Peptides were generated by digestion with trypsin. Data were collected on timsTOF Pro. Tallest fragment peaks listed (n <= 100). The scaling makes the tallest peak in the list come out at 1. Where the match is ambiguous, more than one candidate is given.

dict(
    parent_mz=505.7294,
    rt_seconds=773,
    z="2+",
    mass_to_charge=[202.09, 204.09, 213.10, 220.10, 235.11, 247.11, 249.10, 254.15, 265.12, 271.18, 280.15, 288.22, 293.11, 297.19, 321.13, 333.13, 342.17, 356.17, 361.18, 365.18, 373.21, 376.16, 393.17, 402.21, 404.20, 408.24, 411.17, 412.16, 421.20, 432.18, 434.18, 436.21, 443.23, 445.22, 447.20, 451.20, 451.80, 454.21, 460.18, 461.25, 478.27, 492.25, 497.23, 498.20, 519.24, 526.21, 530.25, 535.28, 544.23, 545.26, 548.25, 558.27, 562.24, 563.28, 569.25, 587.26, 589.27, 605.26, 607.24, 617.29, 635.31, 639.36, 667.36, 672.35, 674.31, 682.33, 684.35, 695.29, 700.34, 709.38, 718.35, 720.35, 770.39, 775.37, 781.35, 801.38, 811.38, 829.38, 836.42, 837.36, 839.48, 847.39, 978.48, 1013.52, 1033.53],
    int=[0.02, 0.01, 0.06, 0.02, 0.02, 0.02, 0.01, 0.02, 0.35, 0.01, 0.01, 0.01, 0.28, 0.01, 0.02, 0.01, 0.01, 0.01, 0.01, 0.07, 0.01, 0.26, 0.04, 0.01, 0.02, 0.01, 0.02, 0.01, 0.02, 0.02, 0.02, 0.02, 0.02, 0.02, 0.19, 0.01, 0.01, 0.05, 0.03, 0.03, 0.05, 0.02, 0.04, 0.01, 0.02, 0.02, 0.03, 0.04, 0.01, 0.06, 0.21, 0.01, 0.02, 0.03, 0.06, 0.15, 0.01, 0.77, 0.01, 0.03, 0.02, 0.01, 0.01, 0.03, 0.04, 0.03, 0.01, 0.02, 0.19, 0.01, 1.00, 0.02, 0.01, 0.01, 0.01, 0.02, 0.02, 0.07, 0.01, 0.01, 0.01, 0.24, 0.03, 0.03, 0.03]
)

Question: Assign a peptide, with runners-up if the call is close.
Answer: YELGTAYGH
Certainty: 99%

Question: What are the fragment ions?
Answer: y2 (213.10); y3 (376.16); y4 (447.20); y5 (548.25); y6 (605.26); y7 (718.35); y8 (847.39); b2 (293.11); y6-H2O (587.26); y7-H2O (700.34); y8-H2O (829.38); b6-H2O (617.29); b8-H2O (837.36); a2 (265.12); internal GTAY (393.17)

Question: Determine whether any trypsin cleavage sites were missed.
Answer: No.